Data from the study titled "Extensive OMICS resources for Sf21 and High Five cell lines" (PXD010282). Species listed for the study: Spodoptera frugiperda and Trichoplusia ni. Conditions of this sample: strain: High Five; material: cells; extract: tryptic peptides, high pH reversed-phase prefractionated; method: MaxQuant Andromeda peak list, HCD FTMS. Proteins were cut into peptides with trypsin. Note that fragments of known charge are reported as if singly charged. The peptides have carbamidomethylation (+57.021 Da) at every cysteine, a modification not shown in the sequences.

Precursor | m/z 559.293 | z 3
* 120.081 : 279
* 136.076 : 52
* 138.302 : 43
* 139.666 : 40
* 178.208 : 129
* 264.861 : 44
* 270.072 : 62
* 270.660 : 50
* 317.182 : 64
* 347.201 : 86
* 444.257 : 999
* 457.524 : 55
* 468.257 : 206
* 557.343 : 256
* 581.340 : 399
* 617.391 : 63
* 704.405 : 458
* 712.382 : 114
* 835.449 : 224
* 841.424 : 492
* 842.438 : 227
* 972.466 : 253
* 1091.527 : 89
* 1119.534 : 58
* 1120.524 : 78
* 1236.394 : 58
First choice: RVPDLMEMFLPATR - 0.99
Modified residues: none; Elemental formula: C74H122N20O20S2; Cleavages seen: 8 of 13; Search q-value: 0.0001; Neutral mass: 1674.857 Da; Residues whose order the peaks leave open: R1-D4, A12-R14
Annotated peaks:
m/z 120.081: b2-NH3²⁺
m/z 270.660: y5-NH3²⁺
m/z 347.201: y3
m/z 444.257: y4
m/z 468.257: b4
m/z 557.343: y5
m/z 581.340: b5
m/z 704.405: y6
m/z 712.382: b6
m/z 835.449: y7
m/z 841.424: b7
m/z 972.466: b8
m/z 1119.534: b9